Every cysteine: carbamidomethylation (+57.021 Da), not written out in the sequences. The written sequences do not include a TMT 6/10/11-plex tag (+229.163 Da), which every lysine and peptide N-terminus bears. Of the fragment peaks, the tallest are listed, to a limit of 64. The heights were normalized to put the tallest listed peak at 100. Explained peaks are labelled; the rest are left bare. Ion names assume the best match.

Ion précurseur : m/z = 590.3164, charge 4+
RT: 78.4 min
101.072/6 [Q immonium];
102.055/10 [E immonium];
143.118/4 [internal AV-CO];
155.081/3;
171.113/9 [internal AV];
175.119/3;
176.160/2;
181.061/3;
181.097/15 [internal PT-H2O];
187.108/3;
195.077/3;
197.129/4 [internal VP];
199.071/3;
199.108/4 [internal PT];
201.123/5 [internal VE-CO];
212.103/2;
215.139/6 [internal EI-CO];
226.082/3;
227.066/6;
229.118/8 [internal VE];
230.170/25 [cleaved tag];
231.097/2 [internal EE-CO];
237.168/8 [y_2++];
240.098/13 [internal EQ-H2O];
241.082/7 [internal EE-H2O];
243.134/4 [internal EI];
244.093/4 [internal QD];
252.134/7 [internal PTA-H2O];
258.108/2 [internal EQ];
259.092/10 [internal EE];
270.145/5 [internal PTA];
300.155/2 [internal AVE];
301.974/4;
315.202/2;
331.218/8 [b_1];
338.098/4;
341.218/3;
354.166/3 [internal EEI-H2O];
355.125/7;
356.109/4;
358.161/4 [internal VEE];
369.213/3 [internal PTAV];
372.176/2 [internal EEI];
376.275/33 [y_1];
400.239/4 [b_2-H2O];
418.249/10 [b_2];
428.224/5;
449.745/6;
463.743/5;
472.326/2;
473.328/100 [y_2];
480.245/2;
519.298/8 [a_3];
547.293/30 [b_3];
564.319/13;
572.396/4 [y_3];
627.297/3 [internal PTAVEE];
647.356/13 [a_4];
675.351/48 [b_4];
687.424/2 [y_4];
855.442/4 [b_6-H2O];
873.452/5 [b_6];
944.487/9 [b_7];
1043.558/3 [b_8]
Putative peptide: TSEQPTAVEEIEQDVPK, 0.99
Modified residues: only the fixed ones
Calculated mass: 2357.2368 Da
Mass error: -0.1 ppm
Intensity explained: 84%
Backbone bonds with an ion: 11 of 16
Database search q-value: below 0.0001
Measured neutral mass: 2357.236 Da
Residues the ladder does not order: P5-T6, E9-Q13

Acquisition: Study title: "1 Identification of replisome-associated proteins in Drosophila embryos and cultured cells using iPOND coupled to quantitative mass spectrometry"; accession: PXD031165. The sample analysed here came from Drosophila melanogaster. iPOND (isolation of proteins on nascent DNA) coupled to TMT quantitative proteomics was used to identify replication fork-associated proteins in post-MZT Drosophila embryos and cultured S2 cells. EdU pulse-labelled samples were compared with thymidine chase controls across biological replicates multiplexed in one TMT experiment per system. The sample: material: whole embryos; time: 3-5 h after egg laying (post-MZT); extract: iPOND streptavidin pull-down of EdU-labelled nascent chromatin; multiplexed conditions: EdU pulse and thymidine chase replicates. Peptides were generated by digestion with trypsin. The method of fragmentation was HCD.